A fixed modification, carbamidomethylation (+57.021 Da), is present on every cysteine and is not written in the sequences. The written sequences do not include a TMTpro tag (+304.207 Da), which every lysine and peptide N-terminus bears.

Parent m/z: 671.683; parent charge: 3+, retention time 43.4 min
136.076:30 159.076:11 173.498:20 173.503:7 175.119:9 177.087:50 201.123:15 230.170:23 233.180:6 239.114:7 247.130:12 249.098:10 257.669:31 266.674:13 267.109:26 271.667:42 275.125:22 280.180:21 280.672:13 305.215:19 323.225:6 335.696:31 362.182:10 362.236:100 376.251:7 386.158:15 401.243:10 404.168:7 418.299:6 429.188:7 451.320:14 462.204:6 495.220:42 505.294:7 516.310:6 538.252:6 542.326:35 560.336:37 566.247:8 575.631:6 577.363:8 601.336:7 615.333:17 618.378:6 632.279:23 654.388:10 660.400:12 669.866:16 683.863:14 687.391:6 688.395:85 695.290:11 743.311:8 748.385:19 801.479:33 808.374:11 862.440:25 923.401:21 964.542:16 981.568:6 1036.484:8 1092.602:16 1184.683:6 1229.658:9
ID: GPTQIYQHHELDLSA (confident, 99%)
Elemental formula: C83[13C]7H138N22[15N]2O28; Monoisotopic mass: 2012.0288 Da; Backbone bonds with an ion: 11 of 14; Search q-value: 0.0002; Organism: Rattus norvegicus; Measured neutral mass: 2012.027 Da; Residues the ladder does not order: P2-T3, L11-D12, S14-A15
Ions assigned: {"362.236": "b1", "688.395": "b4", "177.087": "y2", "495.220": "int. HELD", "560.336": "b3", "542.326": "b3-H2O", "801.479": "b5", "136.076": "immonium Y", "267.109": "int. HE", "862.440": "b12++", "275.125": "int. HH", "305.215": "whole tag", "748.385": "b10++", "615.333": "b8++", "964.542": "b6", "1092.602": "b7", "201.123": "int. LS", "386.158": "int. HHE-H2O", "683.863": "b9++", "660.400": "a4", "247.130": "int. HH-CO", "159.076": "y2-H2O", "249.098": "int. HE-H2O", "1229.658": "b8", "566.247": "int. YQHH", "429.188": "int. YQH", "404.168": "int. HHE", "239.114": "int. HE-CO"}

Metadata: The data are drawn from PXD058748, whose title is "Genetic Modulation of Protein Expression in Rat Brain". Material from Rattus norvegicus was analysed. Recorded for this sample: material: whole brain. Protease for the digest: trypsin. Mass spectrometer Orbitrap Fusion, fragmentation HCD.